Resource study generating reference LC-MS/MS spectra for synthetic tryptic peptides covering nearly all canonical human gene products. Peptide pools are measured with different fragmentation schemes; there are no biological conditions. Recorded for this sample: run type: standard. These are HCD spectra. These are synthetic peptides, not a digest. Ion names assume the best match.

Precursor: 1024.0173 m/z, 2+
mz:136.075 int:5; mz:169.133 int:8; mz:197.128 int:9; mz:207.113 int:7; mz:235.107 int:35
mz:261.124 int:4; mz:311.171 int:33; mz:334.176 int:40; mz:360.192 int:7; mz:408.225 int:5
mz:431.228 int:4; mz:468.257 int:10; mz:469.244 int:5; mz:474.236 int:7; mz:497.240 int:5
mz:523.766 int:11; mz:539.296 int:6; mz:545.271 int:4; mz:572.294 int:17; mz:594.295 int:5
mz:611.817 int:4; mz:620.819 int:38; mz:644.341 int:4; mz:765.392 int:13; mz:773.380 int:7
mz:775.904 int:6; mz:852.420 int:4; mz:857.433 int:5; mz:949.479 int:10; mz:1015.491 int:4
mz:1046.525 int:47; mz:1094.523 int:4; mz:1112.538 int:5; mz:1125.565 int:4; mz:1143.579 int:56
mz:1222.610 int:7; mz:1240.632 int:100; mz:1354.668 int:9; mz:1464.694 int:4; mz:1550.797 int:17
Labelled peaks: 468.257 [y4] | 539.296 [y5 +A] | 765.392 [y7 +PE] | 852.420 [y8 +S] | 949.479 [y9 +P] | 1046.525 [y10 +P] | 523.766 [y10^2] | 1143.579 [y11 +P] | 572.294 [y11^2] | 1240.632 [y12 +P] | 620.819 [y12^2] | 1354.668 [y13 +N] | 1550.797 [y15 +PV] | 775.904 [y15^2] | 857.433 [y16^2 +Y] | 235.107 [b2 +AY] | 334.176 [b3 +V] | 497.240 [b4 +Y] | 594.295 [b5 +P] | 1125.565 [y11-18] | 1222.610 [y12-18] | 611.817 [y12-18^2] | 207.113 [a2] | 469.244 [a4] | 169.133 [internal PV-28] | 197.128 [internal PV] | 261.124 [internal YP] | 311.171 [internal PVN] | 360.192 [internal VYP] | 408.225 [internal PVNP] | 474.236 [internal YPVN] | 136.075 [imm(Y)]
First choice: AYVYPVNPPPPSPEAPSHK
Confidence: confident
Mods: none
Calculated monoisotopic mass: 2046.0211 Da
Bond coverage: 13 of 18
Precursor neutral mass: 2046.020 Da
Order taken from the database: A1-Y2, P13-E14, P16-K19